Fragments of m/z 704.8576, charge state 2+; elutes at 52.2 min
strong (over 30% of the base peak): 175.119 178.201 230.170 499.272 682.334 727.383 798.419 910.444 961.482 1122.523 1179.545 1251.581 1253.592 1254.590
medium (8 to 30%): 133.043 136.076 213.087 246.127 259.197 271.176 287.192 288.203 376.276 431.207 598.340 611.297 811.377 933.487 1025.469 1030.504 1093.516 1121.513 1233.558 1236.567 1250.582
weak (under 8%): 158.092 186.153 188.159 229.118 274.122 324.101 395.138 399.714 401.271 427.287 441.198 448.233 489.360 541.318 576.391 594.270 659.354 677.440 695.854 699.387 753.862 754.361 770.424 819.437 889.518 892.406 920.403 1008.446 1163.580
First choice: (tmt)-GPDVEAYC(cam)LR
Posterior probability: 99%
Modifications: a TMT 6/10/11-plex tag on the N-terminus and carbamidomethylation on C8
Elemental formula: C58[13C]4H98N15[15N]O19S
Monoisotopic mass: 1407.7019 Da
Explained intensity: 62%
Protein's organism: Mus musculus
Ions assigned:
C(cam) immonium	133.043
Y immonium	136.076
y(1)-NH3	158.092
y(1)	175.119
int PD	213.087
int VE	229.118
intact tag	230.170
int C(cam)L-CO	246.127
a(1)	259.197
y(2)-NH3	271.176
int C(cam)L	274.122
b(1)	287.192
y(2)	288.203
int YC(cam)	324.101
int AYC(cam)	395.138
y(3)-NH3	431.207
int PDVE	441.198
y(3)	448.233
b(3)	499.272
y(4)-NH3	594.270
b(4)	598.340
y(4)	611.297
y(5)	682.334
p-H2O++	695.854
a(5)	699.387
b(5)	727.383
a(6)	770.424
b(6)	798.419
y(6)	811.377
y(7)	910.444
a(7)	933.487
b(7)	961.482
y(8)-NH3	1008.446
y(8)	1025.469
a(8)	1093.516
b(8)	1121.513
y(9)	1122.523

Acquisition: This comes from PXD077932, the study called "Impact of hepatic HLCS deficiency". organism=Mus musculus. Experimental condition: run type: fraction series; material: liver; genotype: Hlcs floxed; time: 24 h fasted; tmt mix: eGFP-injected control and iCre-injected Hlcs liver knockout; fraction: 20. Proteolysis: trypsin. How were the spectra acquired? On Orbitrap Fusion Lumos, using HCD.